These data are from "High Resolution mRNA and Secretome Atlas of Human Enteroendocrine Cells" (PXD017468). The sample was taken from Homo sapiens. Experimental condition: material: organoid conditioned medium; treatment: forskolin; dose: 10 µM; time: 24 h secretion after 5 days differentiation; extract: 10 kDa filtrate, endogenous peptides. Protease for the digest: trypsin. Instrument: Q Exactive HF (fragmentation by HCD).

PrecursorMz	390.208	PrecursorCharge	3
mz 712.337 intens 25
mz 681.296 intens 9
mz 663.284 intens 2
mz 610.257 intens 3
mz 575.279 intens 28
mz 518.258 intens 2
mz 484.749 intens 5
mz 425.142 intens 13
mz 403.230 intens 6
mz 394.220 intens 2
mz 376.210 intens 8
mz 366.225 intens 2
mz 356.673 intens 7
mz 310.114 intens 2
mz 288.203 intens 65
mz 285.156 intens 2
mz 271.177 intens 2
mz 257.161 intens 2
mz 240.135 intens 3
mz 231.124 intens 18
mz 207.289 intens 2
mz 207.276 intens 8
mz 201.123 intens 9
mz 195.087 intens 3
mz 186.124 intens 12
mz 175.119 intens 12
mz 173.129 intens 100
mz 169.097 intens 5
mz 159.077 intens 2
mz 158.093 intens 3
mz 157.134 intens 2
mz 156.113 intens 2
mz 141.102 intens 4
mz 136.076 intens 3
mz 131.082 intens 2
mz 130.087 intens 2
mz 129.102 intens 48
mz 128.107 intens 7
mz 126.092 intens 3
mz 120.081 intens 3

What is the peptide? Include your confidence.
SLAGKHGDDLR
Est. probability: 0.99

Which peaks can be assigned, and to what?
  158.093 y(1)-17
  173.129 a(2)
  175.119 y(1)
  186.124 int GK
  195.087 int HG
  201.123 b(2)
  257.161 int AGK
  271.177 y(2)-17
  288.203 y(2)
  310.114 int HGD
  356.673 y(6)^2
  394.220 int AGKH
  403.230 y(3)
  425.142 int HGDD
  484.749 y(9)^2
  518.258 y(4)
  575.279 y(5)
  712.337 y(6)